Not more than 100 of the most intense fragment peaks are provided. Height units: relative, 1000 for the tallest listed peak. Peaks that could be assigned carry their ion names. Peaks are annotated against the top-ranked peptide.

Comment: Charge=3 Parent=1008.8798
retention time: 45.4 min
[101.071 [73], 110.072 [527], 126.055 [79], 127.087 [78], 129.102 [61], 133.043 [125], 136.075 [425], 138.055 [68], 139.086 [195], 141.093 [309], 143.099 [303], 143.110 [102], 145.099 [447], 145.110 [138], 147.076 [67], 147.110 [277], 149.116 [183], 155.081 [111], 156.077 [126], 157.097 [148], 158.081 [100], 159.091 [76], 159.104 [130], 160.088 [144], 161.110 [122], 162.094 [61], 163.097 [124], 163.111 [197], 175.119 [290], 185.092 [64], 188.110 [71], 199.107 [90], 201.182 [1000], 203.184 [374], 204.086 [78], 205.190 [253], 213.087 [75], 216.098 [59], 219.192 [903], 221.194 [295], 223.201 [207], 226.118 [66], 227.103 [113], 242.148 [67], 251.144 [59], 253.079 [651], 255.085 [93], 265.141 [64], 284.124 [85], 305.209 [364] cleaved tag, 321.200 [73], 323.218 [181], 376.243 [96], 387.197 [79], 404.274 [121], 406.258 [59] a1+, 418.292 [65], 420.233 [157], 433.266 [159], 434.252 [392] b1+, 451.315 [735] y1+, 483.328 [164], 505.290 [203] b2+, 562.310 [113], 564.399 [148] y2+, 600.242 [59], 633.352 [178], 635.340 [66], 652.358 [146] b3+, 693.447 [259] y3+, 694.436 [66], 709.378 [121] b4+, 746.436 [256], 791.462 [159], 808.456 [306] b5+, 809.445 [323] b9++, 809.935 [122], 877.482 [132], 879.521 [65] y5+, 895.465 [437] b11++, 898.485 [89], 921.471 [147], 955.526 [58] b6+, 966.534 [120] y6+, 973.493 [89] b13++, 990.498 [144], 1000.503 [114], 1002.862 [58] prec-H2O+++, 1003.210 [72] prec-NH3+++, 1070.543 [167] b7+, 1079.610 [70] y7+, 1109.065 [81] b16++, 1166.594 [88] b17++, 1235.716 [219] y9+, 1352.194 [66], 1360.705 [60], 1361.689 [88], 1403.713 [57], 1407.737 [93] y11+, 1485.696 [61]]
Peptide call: [iTRAQ8plex]-EAFGVFDK[iTRAQ8plex]DGN[Deamidated]GVISAN[Deamidated]ELK[iTRAQ8plex] [high, 98%]
Modifications: an iTRAQ 8-plex tag on the N-terminus, an iTRAQ 8-plex tag on K8, deamidation on N11, deamidation on N17 and an iTRAQ 8-plex tag on K20; Molecular formula: C114[13C]21H214N31[15N]3O43; Calculated monoisotopic mass: 3023.6220 Da; Precursor error: -1.5 ppm; Explained intensity: 27%; Bond coverage: 16 of 19; Precursor neutral mass: 3023.618 Da; Stretches of unproven order: K8-D9, G10-N11, G12-V13

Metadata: The biological source of the sample is Penaeus vannamei. Recorded for this sample: material: hepatopancreas; treatment: white spot syndrome virus infection; time: 12 h post infection. The enzyme used for digestion was trypsin. Spectra were acquired on Q Exactive HF.